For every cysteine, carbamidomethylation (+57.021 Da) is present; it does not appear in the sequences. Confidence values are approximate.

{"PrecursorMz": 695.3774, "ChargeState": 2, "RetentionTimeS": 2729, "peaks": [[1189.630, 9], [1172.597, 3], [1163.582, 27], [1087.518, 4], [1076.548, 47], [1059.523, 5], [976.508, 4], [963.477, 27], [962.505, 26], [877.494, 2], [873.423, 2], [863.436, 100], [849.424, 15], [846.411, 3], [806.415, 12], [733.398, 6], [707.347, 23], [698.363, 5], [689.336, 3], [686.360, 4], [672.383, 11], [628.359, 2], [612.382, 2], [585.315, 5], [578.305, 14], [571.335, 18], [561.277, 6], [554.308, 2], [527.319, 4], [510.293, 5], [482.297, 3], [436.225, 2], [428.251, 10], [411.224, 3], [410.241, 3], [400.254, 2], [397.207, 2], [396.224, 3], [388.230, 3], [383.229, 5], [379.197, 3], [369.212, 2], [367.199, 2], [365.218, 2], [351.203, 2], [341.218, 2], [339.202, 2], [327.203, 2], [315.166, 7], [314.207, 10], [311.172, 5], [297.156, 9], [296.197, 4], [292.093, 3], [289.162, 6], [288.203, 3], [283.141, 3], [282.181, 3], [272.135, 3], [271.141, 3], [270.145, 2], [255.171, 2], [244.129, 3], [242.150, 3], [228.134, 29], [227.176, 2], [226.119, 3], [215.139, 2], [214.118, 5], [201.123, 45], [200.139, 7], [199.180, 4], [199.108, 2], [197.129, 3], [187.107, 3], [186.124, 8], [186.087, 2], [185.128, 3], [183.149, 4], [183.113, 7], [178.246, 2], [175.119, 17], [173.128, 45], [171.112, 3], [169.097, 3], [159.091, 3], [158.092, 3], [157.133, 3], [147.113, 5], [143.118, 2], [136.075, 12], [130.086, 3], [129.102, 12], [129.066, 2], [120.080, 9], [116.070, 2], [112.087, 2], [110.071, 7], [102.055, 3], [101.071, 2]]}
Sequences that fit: {"SLLNVGVEW(+3.99)VNR": "90%"}
PTMs: oxidation to kynurenine on W9
Calculated monoisotopic mass: 1388.7412 Da
Precursor mass error: -0.7 ppm
Explained intensity: 63%
Backbone bonds with an ion: 10 of 11
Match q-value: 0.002
Precursor neutral mass: 1388.740 Da
Order taken from the database: S1-L2
Interpreted peaks:
* 863.436 = y7
* 1076.548 = y9
* 201.123 = b2
* 173.128 = a2
* 228.134 = int LN
* 962.505 = y8
* 707.347 = y5
* 175.119 = y1
* 578.305 = y4
* 806.415 = y6
* 428.251 = b4
* 314.207 = b3
* 1189.630 = y10
* 186.124 = int NV-CO
* 183.113 = b2-H2O
* 200.139 = int LN-CO
* 561.277 = y4-NH3
* 289.162 = y2
* 214.118 = int NV
* 1059.523 = y9-NH3
* 510.293 = b5-NH3
* 527.319 = b5
* 296.197 = b3-H2O
* 199.180 = int LL-CO
* 1172.597 = y10-NH3
* 846.411 = y7-NH3
* 272.135 = y2-NH3
* 102.055 = imm E
* 388.230 = y3
* 159.091 = imm W
* 411.224 = b4-NH3
* 271.141 = int NVG
* 158.092 = y1-NH3
* 410.241 = b4-H2O
* 689.336 = y5-H2O
* 341.218 = int LLN
* 400.254 = a4
* 327.203 = int LNV
* 112.087 = imm R-NH3
* 227.176 = int LL

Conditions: The sample comes from Prevotella intermedia ATCC 25611 = DSM 20706. Experimental condition: strain: ATCC 25611; medium: brain-heart infusion and tryptic soy broth with hemin, vitamin K and cysteine; time: 24 h growth. Proteins were proteolysed with trypsin. For these measurements the instrument was Orbitrap Fusion Lumos.